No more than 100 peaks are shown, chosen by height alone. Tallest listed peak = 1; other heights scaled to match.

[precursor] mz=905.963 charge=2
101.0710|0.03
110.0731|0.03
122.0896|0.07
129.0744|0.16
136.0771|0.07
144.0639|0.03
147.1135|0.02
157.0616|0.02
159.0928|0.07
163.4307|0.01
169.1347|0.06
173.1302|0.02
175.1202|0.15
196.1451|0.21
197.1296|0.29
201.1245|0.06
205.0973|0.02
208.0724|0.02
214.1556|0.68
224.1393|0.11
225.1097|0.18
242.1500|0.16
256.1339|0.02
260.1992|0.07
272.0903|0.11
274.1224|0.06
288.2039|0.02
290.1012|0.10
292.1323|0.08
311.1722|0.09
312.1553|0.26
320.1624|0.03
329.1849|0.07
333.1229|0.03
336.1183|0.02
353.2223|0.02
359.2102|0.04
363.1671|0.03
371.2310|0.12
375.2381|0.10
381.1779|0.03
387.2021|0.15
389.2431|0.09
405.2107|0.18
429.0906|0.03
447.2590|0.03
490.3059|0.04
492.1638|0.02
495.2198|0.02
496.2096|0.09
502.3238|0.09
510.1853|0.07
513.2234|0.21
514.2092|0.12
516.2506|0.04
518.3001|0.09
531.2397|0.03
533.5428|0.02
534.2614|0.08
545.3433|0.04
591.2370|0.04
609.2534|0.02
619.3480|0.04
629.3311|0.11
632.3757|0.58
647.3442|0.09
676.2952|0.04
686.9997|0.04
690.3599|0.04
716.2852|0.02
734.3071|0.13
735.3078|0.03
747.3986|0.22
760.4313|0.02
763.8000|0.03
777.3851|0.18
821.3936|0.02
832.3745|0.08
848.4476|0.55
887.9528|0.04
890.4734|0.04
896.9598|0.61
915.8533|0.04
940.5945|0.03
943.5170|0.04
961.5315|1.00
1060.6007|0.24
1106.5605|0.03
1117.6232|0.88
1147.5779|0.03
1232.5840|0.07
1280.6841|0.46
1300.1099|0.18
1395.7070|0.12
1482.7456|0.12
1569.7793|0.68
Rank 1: QISSDYGVLTDSGLSLR (prob. 99%)
Modified residues: none; Elemental formula: C77H127N21O29; Calculated monoisotopic mass: 1809.9109 Da; Bond coverage: 14 of 16; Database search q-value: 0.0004; Measured neutral mass: 1809.911 Da; Order not shown by the fragments: Q1-I2, G13-L14
Peak assignments:
- y_1 +R, 175.12
- y_2 +L, 288.20
- y_3 +S, 375.24
- y_5 +GL, 545.34
- y_6 +S, 632.38
- y_7 +D, 747.40
- y_8 +T, 848.45
- y_9 +L, 961.53
- y_10 +V, 1060.60
- y_11 +G, 1117.62
- y_12 +Y, 1280.68
- y_13 +D, 1395.71
- y_14 +S, 1482.75
- y_15 +S, 1569.78
- b_2 +QI, 242.15
- b_3 +S, 329.18
- b_5 +SD, 531.24
- y_9-18, 943.52
- b_2-18, 224.14
- b_3-18, 311.17
- b_3-17, 312.16
- b_5-17, 514.21
- b_6-18, 676.30
- b_7-17, 734.31
- b_8-18, 832.37
- a_1, 101.07
- a_2, 214.16
- precursor-18^2, 896.96
- int. IS-28, 173.13
- int. IS, 201.12
- int. SSD-18, 272.09
- int. SSD, 290.10
- int. YGV, 320.16
- int. DYG, 336.12
- int. GVLT, 371.23
- immonium Y, 136.08
- b_7-17 isotope, 735.31

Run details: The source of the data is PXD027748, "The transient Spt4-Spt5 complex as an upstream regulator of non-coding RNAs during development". Taxon: Paramecium tetraurelia. Recorded for this sample: material: whole-cell extract; time: beginning of sexual cycle (meiosis); medium: WGP medium, then starved; extract: anti-FLAG immunoprecipitate. Cleavage enzyme: trypsin. The mass spectrometer was Q Exactive.